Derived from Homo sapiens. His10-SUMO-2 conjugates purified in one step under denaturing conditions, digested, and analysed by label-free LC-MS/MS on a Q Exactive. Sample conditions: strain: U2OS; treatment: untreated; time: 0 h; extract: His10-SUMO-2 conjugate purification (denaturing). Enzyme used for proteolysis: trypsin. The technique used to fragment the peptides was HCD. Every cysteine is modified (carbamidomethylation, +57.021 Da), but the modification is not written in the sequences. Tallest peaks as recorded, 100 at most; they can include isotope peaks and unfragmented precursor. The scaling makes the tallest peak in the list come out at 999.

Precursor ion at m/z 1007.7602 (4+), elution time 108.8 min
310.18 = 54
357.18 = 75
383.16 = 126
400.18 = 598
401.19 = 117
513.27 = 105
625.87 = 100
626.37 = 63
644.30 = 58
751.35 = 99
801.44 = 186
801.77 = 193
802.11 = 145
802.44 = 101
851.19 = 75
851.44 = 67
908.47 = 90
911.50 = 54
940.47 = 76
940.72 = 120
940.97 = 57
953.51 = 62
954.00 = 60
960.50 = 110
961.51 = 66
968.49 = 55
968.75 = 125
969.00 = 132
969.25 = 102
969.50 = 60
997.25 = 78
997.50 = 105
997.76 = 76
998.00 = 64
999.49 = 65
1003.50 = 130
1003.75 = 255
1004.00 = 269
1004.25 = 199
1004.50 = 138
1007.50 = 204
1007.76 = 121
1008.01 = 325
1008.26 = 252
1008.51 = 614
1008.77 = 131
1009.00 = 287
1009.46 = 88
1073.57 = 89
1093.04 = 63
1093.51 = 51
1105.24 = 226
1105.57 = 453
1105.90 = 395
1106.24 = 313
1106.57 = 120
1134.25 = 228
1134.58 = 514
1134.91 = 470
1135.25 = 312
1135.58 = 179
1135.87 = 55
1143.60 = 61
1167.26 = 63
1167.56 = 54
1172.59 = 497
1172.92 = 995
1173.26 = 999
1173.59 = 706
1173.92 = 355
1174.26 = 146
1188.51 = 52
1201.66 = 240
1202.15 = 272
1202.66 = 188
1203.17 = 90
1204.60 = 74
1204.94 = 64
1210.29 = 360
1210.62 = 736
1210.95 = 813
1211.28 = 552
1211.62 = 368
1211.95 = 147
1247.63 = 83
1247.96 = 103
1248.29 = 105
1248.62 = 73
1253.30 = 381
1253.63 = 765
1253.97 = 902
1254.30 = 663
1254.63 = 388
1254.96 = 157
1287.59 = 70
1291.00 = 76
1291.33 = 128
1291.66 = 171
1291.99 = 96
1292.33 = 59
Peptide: [+43.0058]-NIEIDSPYEISRAPDELHYTYLDTFGRPVIVAYK
Confidence: strong, 90%
PTMs: carbamylation on the N-terminus
Share of listed intensity explained: 70%
Cleavages seen: 9 of 33
From protein: Dolichyl-diphosphooligosaccharide--protein glycosyltransferase subunit 1 (RPN1, P04843)
Position in protein: 380-413
Taxon: Homo sapiens
Order not shown by the fragments: P7-H18, Y19-D23, T24-A32, Y33-K34
Interpreted peaks: 310.18 y2, 383.16 b3-NH3, 400.18 b3, 401.19 b3 M+1, 513.27 b4, 625.87 y11++, 626.37 y11++ M+1, 953.51 y16++, 968.49 y33++++, 968.75 y33++++ M+1, 969.00 y33++++ M+2, 969.25 y33++++ M+3, 1003.50 p-NH3++++, 1003.75 p-NH3++++ M+1, 1004.00 p-NH3++++ M+2, 1004.25 p-NH3++++ M+3, 1007.76 p++++, 1008.01 p++++ M+1, 1008.26 p++++ M+2, 1008.51 p++++ M+3, 1105.24 y28+++, 1105.57 y28+++ M+1, 1105.90 y28+++ M+2, 1106.24 y28+++ M+3, 1134.25 y29+++, 1134.58 y29+++ M+1, 1134.91 y29+++ M+2, 1135.25 y29+++ M+3, 1172.59 y30+++, 1172.92 y30+++ M+1, 1173.26 y30+++ M+2, 1173.59 y30+++ M+3, 1210.29 y31+++, 1210.62 y31+++ M+1, 1210.95 y31+++ M+2, 1211.28 y31+++ M+3, 1253.30 y32+++, 1253.63 y32+++ M+1, 1253.97 y32+++ M+2, 1254.30 y32+++ M+3, 1287.59 b11-NH3, 1291.00 y33+++, 1291.33 y33+++ M+1, 1291.66 y33+++ M+2, 1291.99 y33+++ M+3